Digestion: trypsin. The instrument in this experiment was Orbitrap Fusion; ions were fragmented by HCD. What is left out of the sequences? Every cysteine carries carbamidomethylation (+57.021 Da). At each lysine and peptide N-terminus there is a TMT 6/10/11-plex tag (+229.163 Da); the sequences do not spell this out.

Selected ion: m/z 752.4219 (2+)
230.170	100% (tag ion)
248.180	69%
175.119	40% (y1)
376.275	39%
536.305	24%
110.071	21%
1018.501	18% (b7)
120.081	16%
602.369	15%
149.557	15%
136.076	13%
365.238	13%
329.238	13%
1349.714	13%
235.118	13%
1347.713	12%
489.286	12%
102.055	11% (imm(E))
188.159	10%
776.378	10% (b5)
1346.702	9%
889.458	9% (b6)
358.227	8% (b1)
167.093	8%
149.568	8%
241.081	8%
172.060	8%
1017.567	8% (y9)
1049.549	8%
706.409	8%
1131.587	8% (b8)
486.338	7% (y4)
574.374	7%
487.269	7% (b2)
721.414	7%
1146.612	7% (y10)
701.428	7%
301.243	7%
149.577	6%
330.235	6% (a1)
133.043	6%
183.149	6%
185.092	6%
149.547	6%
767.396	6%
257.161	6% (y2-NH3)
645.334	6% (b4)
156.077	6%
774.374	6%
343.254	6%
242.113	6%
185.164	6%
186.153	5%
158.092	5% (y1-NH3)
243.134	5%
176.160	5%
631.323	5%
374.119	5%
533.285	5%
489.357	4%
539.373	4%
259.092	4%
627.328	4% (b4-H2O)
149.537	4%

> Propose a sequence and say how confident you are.
  QEGTMLELVVR [0.99]